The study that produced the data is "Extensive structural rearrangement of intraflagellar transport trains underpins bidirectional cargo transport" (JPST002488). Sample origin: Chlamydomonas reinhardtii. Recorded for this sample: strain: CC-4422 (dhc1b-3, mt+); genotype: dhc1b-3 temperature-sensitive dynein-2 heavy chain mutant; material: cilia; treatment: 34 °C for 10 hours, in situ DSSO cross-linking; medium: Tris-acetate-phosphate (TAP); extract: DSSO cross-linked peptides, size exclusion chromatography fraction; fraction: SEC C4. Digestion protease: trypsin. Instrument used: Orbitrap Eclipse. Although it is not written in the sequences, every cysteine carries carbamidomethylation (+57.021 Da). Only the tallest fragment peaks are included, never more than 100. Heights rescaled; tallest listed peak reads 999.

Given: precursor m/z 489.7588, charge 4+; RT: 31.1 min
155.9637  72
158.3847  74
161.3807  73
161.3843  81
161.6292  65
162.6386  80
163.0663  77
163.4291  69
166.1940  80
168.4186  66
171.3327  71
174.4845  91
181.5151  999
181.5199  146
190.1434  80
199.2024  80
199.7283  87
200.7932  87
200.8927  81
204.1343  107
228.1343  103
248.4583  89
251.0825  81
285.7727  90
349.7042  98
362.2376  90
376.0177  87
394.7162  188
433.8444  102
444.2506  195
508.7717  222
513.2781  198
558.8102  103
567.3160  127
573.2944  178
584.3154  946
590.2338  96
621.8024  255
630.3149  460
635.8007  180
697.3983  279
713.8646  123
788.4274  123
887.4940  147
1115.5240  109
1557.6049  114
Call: NRIEALNEEVLERGEGK
Confidence in the match: 99%
Modifications: none
Elemental formula: C81H138N26O30
Precursor error: -0.6 ppm
Bond coverage: 8 of 16
Protein's organism: Chlamydomonas reinhardtii
Ions assigned:
| m/z | ion |
|---|---|
| 204.1343 | y2 |
| 228.1343 | internal LN |
| 394.7162 | y7^2 |
| 444.2506 | y8^2 |
| 508.7717 | y9^2 |
| 513.2781 | b4 |
| 573.2944 | y10^2 |
| 584.3154 | b5 |
| 621.8024 | y11-NH3^2 |
| 630.3149 | y11^2 |
| 697.3983 | b6 |
| 713.8646 | y13-NH3^2 |
| 788.4274 | y7 |
| 887.4940 | y8 |